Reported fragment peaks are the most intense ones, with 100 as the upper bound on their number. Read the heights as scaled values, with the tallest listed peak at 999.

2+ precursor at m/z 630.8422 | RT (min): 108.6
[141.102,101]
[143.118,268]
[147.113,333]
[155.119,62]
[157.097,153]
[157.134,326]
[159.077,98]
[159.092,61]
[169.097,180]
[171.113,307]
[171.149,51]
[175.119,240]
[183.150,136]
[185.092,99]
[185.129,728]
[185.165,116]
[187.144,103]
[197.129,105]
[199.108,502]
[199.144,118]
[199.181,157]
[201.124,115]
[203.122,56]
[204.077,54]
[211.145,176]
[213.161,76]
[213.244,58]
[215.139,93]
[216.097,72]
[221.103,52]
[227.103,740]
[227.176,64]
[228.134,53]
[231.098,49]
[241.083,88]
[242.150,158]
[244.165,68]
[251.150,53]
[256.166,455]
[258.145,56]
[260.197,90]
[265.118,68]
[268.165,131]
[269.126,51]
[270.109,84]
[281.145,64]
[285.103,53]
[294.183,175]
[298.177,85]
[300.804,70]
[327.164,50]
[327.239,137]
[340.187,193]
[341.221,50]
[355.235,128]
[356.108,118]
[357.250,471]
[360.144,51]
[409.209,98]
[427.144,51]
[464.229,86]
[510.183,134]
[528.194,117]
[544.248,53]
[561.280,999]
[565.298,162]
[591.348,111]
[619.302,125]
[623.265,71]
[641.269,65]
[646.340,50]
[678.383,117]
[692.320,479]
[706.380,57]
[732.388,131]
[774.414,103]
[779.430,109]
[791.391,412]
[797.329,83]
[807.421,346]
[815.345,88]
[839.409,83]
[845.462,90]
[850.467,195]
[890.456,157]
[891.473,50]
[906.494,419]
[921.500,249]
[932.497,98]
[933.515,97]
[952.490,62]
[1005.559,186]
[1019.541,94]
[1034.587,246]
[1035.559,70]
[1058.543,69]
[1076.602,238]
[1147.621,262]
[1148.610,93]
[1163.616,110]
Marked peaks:
147.113 y1 +K
294.183 y2 +F
409.209 y3 +D
565.298 y5 +GV
678.383 y6 +I
779.430 y7 +T
850.467 y8 +A
921.500 y9 +A
1034.587 y10 +L
227.103 b2 +PE
340.187 b3 +L
199.108 a2
256.166 int LAA
Hits: {"PELAATIGVDFK": "99%"}
Modifications: none | Chemical formula: C58H93N13O18 | Intensity explained: 23% | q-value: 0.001 | Precursor neutral mass: 1259.670 Da

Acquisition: Species sampled: Rattus norvegicus. Sample conditions: strain: Sprague-Dawley; material: liver; treatment: none (standard diet alone); dose: 0 mg/kg body weight; medium: standard diet; time: 12 weeks. The protease here was trypsin. How were the spectra acquired? On Q Exactive, using HCD.